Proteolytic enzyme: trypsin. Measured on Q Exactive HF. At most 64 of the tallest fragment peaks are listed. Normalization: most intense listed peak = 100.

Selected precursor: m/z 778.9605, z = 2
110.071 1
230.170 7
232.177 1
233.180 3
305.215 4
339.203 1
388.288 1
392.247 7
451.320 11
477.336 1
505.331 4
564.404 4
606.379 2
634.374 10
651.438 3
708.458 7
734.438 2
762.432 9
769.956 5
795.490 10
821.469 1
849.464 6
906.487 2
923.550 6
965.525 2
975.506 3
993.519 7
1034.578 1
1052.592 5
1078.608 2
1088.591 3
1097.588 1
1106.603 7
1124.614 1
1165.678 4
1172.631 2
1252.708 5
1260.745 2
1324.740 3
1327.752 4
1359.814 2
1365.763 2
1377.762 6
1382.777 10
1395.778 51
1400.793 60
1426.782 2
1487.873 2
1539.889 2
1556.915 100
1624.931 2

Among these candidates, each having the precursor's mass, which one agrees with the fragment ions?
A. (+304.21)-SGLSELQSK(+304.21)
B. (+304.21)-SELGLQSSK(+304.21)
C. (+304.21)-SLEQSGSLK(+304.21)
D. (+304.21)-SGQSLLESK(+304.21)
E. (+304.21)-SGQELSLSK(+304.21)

Answer: C, (+304.21)-SLEQSGSLK(+304.21).

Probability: 99%
Peak annotations: 1556.915 (precursor); 451.320 (y1); 795.490 (y5); 634.374 (b3); 762.432 (b4); 993.519 (b7); 392.247 (b1); 708.458 (y4); 1106.603 (b8); 849.464 (b5); 923.550 (y6); 1052.592 (y7); 769.956 (precursor-18^2+); 505.331 (b2); 1165.678 (y8); 305.215 (tag ion); 564.404 (y2); 1088.591 (b8-18); 651.438 (y3); 975.506 (b7-18); 906.487 (b6); 965.525 (a7); 1078.608 (a8); 734.438 (a4); 606.379 (a3); 477.336 (a2); 1034.578 (y7-18); 821.469 (a5)